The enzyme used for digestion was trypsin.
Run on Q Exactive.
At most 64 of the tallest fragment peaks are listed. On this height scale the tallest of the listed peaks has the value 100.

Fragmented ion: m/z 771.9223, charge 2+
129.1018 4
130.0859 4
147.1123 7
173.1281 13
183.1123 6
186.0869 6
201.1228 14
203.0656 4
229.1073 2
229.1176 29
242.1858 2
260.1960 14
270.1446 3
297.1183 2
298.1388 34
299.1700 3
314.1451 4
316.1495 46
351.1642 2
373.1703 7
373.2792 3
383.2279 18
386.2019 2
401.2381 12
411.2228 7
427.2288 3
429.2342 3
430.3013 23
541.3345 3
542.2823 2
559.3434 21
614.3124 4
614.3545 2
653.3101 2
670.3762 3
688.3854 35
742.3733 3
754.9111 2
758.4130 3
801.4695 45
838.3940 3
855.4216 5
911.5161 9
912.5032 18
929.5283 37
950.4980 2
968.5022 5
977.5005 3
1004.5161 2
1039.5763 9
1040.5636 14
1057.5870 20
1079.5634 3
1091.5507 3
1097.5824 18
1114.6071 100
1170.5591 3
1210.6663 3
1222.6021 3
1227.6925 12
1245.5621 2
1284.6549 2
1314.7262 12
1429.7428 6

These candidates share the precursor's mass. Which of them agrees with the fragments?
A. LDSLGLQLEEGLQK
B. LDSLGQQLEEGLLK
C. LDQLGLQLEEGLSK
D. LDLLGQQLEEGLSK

Chosen: B (LDSLGQQLEEGLLK).

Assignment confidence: almost certain, 99%
Fragment assignments: 1114.6071 = y10, 316.1495 = b3, 801.4695 = y7, 929.5283 = y8, 688.3854 = y6, 298.1388 = b3-H2O, 229.1176 = b2, 430.3013 = y4, 559.3434 = y5, 1057.5870 = y9, 912.5032 = y8-NH3, 1097.5824 = y10-NH3, 1040.5636 = y9-NH3, 201.1228 = a2, 260.1960 = y2, 401.2381 = y7 2+, 1227.6925 = y11, 1314.7262 = y12, 911.5161 = y8-H2O, 1039.5763 = y9-H2O, 147.1123 = y1, 373.1703 = int DSLG, 411.2228 = b4-H2O, 1429.7428 = y13, 186.0869 = int GQ, 314.1451 = int GQQ, 614.3124 = b6, 130.0859 = y1-NH3, 203.0656 = int DS, 129.1018 = y1-H2O, 541.3345 = y5-H2O, 742.3733 = b7, 299.1700 = int LGQ, 427.2288 = int LGQQ, 1210.6663 = y11-NH3, 429.2342 = b4, 1170.5591 = b11, 670.3762 = y6-H2O, 373.2792 = y3, 242.1858 = y2-H2O, 386.2019 = int SLGQ, 614.3545 = y11 2+